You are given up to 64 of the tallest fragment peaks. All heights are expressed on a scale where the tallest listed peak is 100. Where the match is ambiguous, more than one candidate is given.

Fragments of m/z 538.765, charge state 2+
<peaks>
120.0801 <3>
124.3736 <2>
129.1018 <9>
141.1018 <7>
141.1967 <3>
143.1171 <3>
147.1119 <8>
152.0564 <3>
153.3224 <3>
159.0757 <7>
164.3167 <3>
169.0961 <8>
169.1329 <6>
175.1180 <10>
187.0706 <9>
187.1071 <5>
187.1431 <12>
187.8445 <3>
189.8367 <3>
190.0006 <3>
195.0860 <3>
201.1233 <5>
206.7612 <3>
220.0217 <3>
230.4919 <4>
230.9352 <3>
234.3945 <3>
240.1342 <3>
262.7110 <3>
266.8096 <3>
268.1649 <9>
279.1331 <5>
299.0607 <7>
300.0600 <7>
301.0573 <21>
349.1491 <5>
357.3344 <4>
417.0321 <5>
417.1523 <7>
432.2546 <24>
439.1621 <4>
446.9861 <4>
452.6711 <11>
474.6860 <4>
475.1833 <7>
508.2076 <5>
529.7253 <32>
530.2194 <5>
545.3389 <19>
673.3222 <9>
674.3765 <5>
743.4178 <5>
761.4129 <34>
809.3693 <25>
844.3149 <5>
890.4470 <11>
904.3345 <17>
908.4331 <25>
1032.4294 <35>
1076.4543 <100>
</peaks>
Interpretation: DAESELSVAR (prob. 99%)
Molecular formula: C43H73N13O19; Monoisotopic mass: 1075.5146 Da; Explained intensity: 20%; Bonds covered: 6 of 9; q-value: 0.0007; Precursor neutral mass: 1075.515 Da
Annotated peaks: 761.41 (y7), 432.25 (y4), 545.34 (y5), 890.45 (y8), 175.12 (y1), 187.07 (b2), 159.08 (a2), 674.38 (y6)

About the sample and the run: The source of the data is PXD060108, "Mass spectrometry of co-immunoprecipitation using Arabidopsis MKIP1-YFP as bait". Biological source: Arabidopsis thaliana. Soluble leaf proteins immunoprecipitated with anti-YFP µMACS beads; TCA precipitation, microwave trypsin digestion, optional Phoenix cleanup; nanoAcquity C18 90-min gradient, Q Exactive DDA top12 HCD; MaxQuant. Proteins were cut into peptides with trypsin. Instrument = Q Exactive. The peak lists were processed by MaxQuant, which moves fragments of known charge to their 1+ m/z.